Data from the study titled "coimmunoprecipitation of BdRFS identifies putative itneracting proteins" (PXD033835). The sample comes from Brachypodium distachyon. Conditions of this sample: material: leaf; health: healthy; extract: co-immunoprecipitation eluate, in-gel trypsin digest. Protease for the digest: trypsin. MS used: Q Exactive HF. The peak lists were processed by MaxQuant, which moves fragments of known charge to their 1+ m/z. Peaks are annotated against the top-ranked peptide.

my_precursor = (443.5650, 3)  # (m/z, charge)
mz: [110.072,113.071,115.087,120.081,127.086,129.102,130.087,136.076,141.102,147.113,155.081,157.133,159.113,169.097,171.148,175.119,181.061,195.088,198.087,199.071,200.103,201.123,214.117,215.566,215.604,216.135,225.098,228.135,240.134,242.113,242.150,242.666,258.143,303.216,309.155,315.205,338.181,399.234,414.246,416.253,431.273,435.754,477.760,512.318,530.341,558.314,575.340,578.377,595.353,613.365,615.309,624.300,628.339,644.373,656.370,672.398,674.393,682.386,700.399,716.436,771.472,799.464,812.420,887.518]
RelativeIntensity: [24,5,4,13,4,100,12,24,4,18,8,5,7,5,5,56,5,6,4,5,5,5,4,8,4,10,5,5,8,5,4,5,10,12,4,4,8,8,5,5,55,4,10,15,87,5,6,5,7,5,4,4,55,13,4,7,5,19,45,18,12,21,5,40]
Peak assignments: 175.119 = y1 | 628.339 = y5 | 477.760 = y8-NH3++
Possible sequences:
1. EDLQSKPENIR [60%]
Neutral mass: 1327.673 Da